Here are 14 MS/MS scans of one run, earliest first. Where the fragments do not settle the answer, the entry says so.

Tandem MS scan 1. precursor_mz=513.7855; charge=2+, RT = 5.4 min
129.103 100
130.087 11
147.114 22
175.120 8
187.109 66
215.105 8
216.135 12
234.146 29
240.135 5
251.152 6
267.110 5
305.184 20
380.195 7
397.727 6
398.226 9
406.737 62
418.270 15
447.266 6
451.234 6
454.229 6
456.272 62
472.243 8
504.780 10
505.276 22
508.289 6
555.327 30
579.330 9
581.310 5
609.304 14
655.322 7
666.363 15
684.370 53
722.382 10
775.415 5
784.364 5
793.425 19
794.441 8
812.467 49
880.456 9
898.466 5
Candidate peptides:
1. DVKEHLASK (0.99)
Ions assigned: 129.103 [y1-H2O]; 187.109 [a2]; 406.737 [y7(2+)]; 456.272 [y8(2+)]; 684.370 [y6]; 812.467 [y7]; 555.327 [y5]; 234.146 [y2]; 505.276 [prec-NH3(2+)]; 147.114 [y1]; 305.184 [y3]; 793.425 [b7]; 418.270 [y4]; 666.363 [y6-H2O]; 609.304 [b5]; 216.135 [y2-H2O]; 130.087 [y1-NH3]; 504.780 [prec-H2O(2+)]; 722.382 [b6]; 880.456 [b8]; 398.226 [y7-NH3(2+)]; 472.243 [b4]; 215.105 [b2]; 380.195 [internal EHL]; 251.152 [internal HL]; 447.266 [y8-H2O(2+)]; 454.229 [b4-H2O]; 508.289 [internal KEHL]; 451.234 [internal EHLA]; 267.110 [internal EH]; 581.310 [a5]; 775.415 [b7-H2O]

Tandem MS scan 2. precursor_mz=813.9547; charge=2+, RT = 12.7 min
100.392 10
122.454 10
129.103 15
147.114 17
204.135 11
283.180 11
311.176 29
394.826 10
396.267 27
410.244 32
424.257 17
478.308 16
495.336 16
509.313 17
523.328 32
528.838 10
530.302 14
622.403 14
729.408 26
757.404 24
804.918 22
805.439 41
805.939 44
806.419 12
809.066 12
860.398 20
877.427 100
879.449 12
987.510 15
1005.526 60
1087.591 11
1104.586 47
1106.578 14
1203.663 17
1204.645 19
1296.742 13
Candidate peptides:
1. IGGPVVVKPYNGNQGK (0.90)
Ions assigned: 877.427 [y8]; 1005.526 [y9]; 1104.586 [y10]; 805.939 [prec-NH3(2+)+i]; 805.439 [prec-NH3(2+)]; 523.328 [b6]; 311.176 [internal GGPV]; 396.267 [a5]; 757.404 [y15(2+)]; 860.398 [y8-NH3]; 147.114 [y1]; 424.257 [b5]; 1203.663 [y11]; 495.336 [a6]; 129.103 [y1-H2O]; 622.403 [b7]; 204.135 [y2]

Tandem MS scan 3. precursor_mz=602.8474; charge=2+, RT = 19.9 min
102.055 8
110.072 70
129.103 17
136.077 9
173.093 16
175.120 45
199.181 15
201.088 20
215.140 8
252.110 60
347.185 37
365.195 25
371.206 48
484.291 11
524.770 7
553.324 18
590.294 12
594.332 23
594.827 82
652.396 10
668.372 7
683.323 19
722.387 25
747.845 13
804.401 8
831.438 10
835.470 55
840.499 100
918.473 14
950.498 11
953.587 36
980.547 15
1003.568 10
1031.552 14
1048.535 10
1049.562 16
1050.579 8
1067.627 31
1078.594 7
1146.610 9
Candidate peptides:
1. HNLPAVAVLDR (0.90)
Ions assigned: 840.499 [y8]; 110.072 [H immonium]; 252.110 [b2]; 175.120 [y1]; 347.185 [b3-H2O]; 953.587 [y9]; 1067.627 [y10]; 365.195 [b3]; 594.332 [prec-NH3(2+)]; 484.291 [y4-H2O]

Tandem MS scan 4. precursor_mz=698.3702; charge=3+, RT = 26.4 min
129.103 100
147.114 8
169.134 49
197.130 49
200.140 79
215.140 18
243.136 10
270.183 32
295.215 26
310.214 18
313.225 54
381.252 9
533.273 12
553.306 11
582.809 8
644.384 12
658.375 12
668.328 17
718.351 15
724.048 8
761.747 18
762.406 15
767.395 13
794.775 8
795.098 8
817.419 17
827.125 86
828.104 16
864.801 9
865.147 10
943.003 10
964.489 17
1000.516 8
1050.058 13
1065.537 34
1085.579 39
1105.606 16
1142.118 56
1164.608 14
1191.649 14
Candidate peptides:
1. ELIDVKNQADSLVYQTEK (0.60)
Ions assigned: 129.103 [y1-H2O]; 215.140 [a2]; 668.328 [y5]; 767.395 [y6]; 243.136 [b2]; 147.114 [y1]
Looks chimeric with: AKIPVIAVDRPAEGPIVTFVGRDNEK/4 at m/z 698.65, with 200.140 [b2]; 313.225 [b3]; 718.351 [y6]; 817.419 [y7]; 964.489 [y8]; 1065.537 [y9]; 1164.608 [y10]

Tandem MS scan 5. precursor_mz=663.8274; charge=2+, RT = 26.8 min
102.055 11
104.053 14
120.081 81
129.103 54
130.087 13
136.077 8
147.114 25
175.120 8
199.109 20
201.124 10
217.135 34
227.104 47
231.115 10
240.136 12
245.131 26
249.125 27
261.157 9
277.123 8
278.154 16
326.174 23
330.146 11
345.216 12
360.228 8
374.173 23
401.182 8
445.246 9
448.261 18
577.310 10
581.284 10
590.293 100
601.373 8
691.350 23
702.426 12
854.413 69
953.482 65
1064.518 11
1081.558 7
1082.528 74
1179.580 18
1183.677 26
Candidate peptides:
1. FPEVYNEGLMK (0.99)
Ions assigned: 590.293 [y10(2+)]; 120.081 [F immonium]; 1082.528 [y9]; 854.413 [y7]; 953.482 [y8]; 129.103 [y1-H2O]; 227.104 [internal PE]; 217.135 [a2]; 245.131 [b2]; 147.114 [y1]; 374.173 [b3]; 691.350 [y6]; 326.174 [internal PEV]; 199.109 [internal PE-CO]; 1179.580 [y10]; 448.261 [y4]; 278.154 [y2]; 104.053 [M immonium]; 130.087 [y1-NH3]; 102.055 [E immonium]; 1064.518 [y9-H2O]; 581.284 [y10-H2O(2+)]; 577.310 [y5]; 136.077 [Y immonium]

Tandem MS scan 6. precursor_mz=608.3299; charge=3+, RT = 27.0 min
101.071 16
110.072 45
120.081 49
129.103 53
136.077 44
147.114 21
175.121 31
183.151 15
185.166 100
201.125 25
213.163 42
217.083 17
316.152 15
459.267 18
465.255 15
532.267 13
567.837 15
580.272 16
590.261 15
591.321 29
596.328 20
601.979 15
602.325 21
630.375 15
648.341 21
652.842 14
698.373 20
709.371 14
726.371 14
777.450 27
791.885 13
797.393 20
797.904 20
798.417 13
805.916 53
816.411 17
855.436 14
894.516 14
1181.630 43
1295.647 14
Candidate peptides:
1. IVTDVNPTSKFMETLK (0.90)
Ions assigned: 185.166 [a2]; 805.916 [y14(2+)]; 129.103 [y1-H2O]; 120.081 [F immonium]; 1181.630 [y10]; 213.163 [b2]; 591.321 [y10(2+)]; 201.125 [internal VT]; 602.325 [prec-H2O(3+)]; 147.114 [y1]; 648.341 [y11(2+)]; 797.393 [y14-NH3(2+)]; 217.083 [internal TD]; 316.152 [internal VTD]

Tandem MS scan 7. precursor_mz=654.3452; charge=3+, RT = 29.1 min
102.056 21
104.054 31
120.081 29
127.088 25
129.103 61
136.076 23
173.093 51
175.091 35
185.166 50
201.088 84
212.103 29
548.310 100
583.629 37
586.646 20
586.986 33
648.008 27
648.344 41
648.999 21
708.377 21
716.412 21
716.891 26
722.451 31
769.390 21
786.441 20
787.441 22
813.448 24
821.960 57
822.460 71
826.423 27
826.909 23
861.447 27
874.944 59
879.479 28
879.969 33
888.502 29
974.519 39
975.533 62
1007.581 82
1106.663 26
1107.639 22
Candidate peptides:
1. VIPNLTFMAAKDENELR (0.60)
Ions assigned: 874.944 [y15(2+)]; 185.166 [a2]; 648.344 [prec-H2O(3+)]; 583.629 [y15(3+)]; 104.054 [M immonium]; 120.081 [F immonium]; 826.423 [y14(2+)]; 102.056 [E immonium]; 769.390 [y13(2+)]

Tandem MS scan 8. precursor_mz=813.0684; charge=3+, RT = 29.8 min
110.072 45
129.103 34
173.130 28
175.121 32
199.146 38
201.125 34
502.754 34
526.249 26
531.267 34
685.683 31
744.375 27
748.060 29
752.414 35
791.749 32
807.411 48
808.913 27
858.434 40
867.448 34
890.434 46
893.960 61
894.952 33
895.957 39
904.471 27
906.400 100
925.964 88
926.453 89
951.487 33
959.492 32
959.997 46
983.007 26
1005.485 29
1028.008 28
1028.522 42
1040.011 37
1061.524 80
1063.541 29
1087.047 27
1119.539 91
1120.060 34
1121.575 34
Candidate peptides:
1. LSGTDIAYELLQSHGRPM[Oxidation]NYR (0.90)
Ions assigned: 925.964 [y15(2+)]; 893.960 [y15-CH4SO(2+)]; 807.411 [prec-NH3(3+)]; 890.434 [y14(2+)]; 110.072 [H immonium]; 1040.011 [y17(2+)]; 201.125 [b2]; 175.121 [y1]; 791.749 [prec-CH4SO(3+)]; 1063.541 [b10]; 173.130 [a2]; 808.913 [y13(2+)]; 744.375 [y12(2+)]

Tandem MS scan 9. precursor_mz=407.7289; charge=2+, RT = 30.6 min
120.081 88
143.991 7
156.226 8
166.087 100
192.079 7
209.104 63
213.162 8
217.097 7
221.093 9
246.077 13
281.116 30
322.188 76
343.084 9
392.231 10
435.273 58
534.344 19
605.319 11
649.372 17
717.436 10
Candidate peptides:
1. AHLLVDF (0.99)
Ions assigned: 166.087 [y1]; 120.081 [F immonium]; 322.188 [b3]; 209.104 [b2]; 435.273 [b4]; 281.116 [y2]; 534.344 [b5]; 649.372 [b6]; 213.162 [internal LV]

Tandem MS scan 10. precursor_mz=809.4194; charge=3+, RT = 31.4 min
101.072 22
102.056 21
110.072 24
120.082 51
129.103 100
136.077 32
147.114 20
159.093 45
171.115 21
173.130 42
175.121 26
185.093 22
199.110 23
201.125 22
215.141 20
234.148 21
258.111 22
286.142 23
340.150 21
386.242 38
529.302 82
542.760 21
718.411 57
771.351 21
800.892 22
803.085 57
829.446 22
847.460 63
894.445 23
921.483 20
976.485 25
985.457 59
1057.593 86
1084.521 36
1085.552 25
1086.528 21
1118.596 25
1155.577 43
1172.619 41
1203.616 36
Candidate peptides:
1. LGTGESPEVDVAVDPLEGTNIVSK (0.90)
Ions assigned: 129.103 [y1-H2O]; 1057.593 [y10]; 529.302 [y10(2+)]; 847.460 [y8]; 985.457 [b10]; 718.411 [y7]; 1155.577 [y11-NH3]; 1172.619 [y11]; 1084.521 [b11]; 976.485 [y19-NH3(2+)]; 286.142 [internal DVA]; 829.446 [y8-H2O]; 185.093 [internal SP]; 171.115 [b2]; 771.351 [b8]; 102.056 [E immonium]; 234.148 [y2]; 215.141 [y4-NH3(2+)]; 147.114 [y1]

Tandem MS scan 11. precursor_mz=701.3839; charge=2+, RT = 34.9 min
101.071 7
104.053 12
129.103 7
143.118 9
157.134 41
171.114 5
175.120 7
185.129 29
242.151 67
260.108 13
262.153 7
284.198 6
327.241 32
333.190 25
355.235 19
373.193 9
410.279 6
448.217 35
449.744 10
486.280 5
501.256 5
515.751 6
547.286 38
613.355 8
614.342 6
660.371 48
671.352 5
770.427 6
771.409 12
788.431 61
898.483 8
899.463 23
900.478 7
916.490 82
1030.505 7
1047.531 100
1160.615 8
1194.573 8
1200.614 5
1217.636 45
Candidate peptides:
1. ALGLMQQLVDASR (0.99)
Ions assigned: 1047.531 [y9]; 916.490 [y8]; 242.151 [b3]; 788.431 [y7]; 660.371 [y6]; 1217.636 [y11]; 157.134 [a2]; 547.286 [y5]; 448.217 [y4]; 327.241 [a4]; 185.129 [b2]; 333.190 [y3]; 899.463 [y8-NH3]; 355.235 [b4]; 260.108 [internal MQ]; 771.409 [y7-NH3]; 104.053 [M immonium]; 449.744 [y8-H2O(2+)]; 373.193 [internal LMQ]; 143.118 [internal LG-CO]; 898.483 [y8-H2O]; 1160.615 [y10]; 175.120 [y1]; 262.153 [y2]; 101.071 [Q immonium]; 1030.505 [y9-NH3]; 770.427 [y7-H2O]; 515.751 [y9-NH3(2+)]; 614.342 [b6]; 284.198 [internal LGL]; 171.114 [internal LG]; 1200.614 [y11-NH3]; 486.280 [b5]

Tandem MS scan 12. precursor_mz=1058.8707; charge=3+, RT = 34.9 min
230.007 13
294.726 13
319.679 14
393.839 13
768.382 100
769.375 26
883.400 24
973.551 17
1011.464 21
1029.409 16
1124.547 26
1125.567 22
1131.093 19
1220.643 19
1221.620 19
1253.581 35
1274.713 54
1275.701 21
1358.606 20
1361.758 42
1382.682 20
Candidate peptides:
1. AGLLYADRITTVSPTYAQEIQDPFYGER (0.90)
Ions assigned: 768.382 [y6]; 1274.713 [b12]; 1361.758 [b13]; 1253.581 [y10]; 1124.547 [y9]; 883.400 [y7]; 1011.464 [y8]; 973.551 [b9]

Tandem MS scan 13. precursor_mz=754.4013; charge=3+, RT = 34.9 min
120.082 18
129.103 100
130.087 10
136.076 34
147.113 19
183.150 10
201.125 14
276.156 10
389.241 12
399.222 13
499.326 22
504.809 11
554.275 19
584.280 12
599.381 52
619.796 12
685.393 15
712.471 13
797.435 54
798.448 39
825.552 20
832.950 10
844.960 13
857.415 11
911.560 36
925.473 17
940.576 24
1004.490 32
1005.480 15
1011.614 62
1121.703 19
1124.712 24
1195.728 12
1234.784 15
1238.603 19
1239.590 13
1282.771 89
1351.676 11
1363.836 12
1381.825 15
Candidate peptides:
1. RLQDETGGFYALIPTAFHPK (0.90)
Ions assigned: 129.103 [y1-H2O]; 797.435 [y7]; 136.076 [Y immonium]; 1004.490 [b9]; 147.113 [y1]; 1238.603 [b11]; 554.275 [internal PTAFH]; 120.082 [F immonium]; 399.222 [y7(2+)]; 619.796 [b11(2+)]; 584.280 [b10(2+)]; 1351.676 [b12]; 857.415 [b8]; 130.087 [y1-NH3]

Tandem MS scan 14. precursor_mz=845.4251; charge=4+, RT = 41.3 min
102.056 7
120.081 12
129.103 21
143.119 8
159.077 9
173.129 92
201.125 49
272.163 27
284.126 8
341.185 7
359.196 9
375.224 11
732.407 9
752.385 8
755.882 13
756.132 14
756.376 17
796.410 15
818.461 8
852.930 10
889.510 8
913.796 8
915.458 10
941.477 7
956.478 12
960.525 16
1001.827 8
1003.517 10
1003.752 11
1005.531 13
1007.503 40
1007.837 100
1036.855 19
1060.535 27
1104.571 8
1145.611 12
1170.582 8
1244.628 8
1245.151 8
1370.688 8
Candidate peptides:
1. SIASPGESYFSMIKGMDDVFAGKAATVSGVVEK (0.90)
Ions assigned: 1007.837 [y29(3+)+i]; 173.129 [a2]; 201.125 [b2]; 1007.503 [y29(3+)]; 272.163 [b3]; 129.103 [y1-H2O]; 960.525 [y10]; 120.081 [F immonium]; 375.224 [y3]; 159.077 [internal AS]; 359.196 [b4]; 818.461 [y8]; 889.510 [y9]; 284.126 [internal PGE]; 1170.582 [y23(2+)]; 341.185 [b4-H2O]; 102.056 [E immonium]

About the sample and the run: Sample: Acididesulfobacillus acetoxydans. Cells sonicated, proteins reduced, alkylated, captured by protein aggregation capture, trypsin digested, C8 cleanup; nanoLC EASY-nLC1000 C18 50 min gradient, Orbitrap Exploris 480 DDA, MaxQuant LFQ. Conditions of this sample: strain: DSM 29876; material: cells; medium: anoxic basal medium with glycerol and yeast extract; time: mid-exponential phase; treatment: nitrate as electron acceptor (20 mM nitrate). The protease used was trypsin. Instrument: Orbitrap Exploris 480 (fragmentation by HCD).